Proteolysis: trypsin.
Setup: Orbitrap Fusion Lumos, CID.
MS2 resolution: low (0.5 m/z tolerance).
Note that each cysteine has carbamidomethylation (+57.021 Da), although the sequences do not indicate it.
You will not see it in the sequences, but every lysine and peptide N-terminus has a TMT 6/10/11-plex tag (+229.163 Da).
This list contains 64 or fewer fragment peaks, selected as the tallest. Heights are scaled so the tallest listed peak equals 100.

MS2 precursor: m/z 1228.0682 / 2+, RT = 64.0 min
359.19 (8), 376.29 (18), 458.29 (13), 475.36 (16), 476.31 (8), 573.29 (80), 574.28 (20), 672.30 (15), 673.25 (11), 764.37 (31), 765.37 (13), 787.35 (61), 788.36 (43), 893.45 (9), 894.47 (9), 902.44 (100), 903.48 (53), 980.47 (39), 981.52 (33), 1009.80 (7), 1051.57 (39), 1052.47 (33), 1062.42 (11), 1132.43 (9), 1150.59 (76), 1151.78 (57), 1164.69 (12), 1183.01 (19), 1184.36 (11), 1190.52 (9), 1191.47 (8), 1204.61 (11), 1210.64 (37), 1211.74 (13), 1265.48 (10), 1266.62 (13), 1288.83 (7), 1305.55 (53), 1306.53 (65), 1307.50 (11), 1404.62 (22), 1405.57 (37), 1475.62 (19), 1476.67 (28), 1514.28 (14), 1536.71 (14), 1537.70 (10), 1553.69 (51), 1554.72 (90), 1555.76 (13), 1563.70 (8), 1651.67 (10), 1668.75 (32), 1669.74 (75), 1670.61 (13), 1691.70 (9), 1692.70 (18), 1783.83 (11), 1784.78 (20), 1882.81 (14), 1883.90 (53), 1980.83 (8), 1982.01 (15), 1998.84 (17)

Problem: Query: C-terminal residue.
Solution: The residue is lysine (K).

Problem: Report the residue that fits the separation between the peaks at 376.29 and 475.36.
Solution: The distance between the peaks is 99.07, which fits the residue mass of valine (V), 99.07.

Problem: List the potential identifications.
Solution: EVDVDDCQDVASECEVK
Probability: 99%

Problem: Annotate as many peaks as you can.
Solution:
- 376.29: y1
- 458.29: b2
- 475.36: y2
- 573.29: b3
- 574.28: b3 iso1
- 672.30: b4
- 764.37: y4
- 765.37: y4 iso1
- 787.35: b5
- 893.45: y5
- 902.44: b6
- 903.48: b6 iso1
- 980.47: y6
- 1051.57: y7
- 1062.42: b7
- 1150.59: y8
- 1151.78: y8 iso1
- 1190.52: b8
- 1191.47: b8 iso1
- 1265.48: y9
- 1305.55: b9
- 1404.62: b10
- 1475.62: b11
- 1536.71: y11-NH3
- 1537.70: y11-NH3 iso1
- 1553.69: y11
- 1651.67: y12-NH3
- 1668.75: y12
- 1691.70: b13
- 1783.83: y13
- 1882.81: y14
- 1980.83: b15

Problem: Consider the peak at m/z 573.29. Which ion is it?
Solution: The ion b3 accounts for m/z 573.29: the first 3 residues (EVD), charge 1+.

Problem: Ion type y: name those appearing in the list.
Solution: y1, y2, y4, y5, y6, y7, y8, y9, y11, y12, y13 and y14.

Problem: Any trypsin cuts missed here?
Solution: Missed sites: 0.

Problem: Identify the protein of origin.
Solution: Thioredoxin (TXN, P10599), residues 56 to 72.